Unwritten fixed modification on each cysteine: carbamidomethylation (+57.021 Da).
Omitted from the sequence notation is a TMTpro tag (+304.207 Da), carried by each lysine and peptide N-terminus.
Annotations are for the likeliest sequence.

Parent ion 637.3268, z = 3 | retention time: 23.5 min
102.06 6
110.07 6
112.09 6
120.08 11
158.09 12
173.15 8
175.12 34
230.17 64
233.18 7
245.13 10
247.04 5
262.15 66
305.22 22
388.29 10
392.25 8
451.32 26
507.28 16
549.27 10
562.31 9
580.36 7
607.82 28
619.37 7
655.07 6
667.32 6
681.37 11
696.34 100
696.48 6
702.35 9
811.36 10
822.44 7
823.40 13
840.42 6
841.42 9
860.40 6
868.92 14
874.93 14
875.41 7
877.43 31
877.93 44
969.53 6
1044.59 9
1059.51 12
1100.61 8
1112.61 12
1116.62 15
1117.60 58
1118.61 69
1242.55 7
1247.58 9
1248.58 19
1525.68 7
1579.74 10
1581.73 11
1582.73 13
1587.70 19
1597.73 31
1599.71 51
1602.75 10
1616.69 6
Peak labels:
ion	m/z
y1 +R	175.12
y2 +S	262.15
y5 +ASE	549.27
y6 +F	696.34
y7 +D	811.36
y9++ +CK	702.35
b1 +S	392.25
b2 +D	507.28
b5++ +CKD	607.82
b6++ +F	681.37
y1-NH3	158.09
y2-NH3	245.13
internal DCKD	823.40
imm E	102.06
imm R-NH3	112.09
imm F	120.08
cleaved tag	305.22
Rank 1: SDCKDFASESR [0.99]
Modifications: only the fixed ones
Chemical formula: C67[13C]14H130N18[15N]4O28S
Cleavages seen: 7 of 10
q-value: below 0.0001
Species: Mus musculus
Stretches of unproven order: C3-K4, A7-E9

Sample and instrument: Taxon: Mus musculus. Sample details: material: medial prefrontal cortex. The protease used was trypsin. Instrument used: Orbitrap Fusion Lumos.